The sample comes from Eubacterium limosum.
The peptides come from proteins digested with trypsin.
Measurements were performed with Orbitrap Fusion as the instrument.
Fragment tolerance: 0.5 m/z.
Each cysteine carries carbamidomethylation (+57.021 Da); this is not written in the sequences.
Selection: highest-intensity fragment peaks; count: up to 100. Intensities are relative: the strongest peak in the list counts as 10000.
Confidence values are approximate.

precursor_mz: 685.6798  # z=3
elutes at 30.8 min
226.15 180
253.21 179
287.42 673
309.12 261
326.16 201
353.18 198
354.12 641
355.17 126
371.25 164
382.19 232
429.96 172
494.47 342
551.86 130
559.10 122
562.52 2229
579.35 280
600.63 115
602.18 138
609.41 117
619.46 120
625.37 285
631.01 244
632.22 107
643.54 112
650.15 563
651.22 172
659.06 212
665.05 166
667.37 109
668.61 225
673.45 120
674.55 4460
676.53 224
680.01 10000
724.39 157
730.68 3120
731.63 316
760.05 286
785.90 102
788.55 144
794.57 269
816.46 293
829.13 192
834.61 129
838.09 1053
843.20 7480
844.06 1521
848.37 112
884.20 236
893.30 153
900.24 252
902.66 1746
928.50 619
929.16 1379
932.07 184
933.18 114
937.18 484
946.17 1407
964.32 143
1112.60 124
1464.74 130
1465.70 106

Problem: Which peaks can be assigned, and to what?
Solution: 287.42: y4^2, 494.47: y8^2, 625.37: y10^2 +FD, 730.68: y12^2 +PI, 794.57: y13^2 +Q, 843.20: y14^2 +P, 562.52: y14^3, 900.24: y15^2 +N, 928.50: y16^2 +G, 354.12: b4-17, 579.35: b6-17, 680.01: prec-18^3, 355.17: b4-17 M+1

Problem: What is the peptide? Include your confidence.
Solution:
  QAGNPQPIFDEIGDLRER (0.99)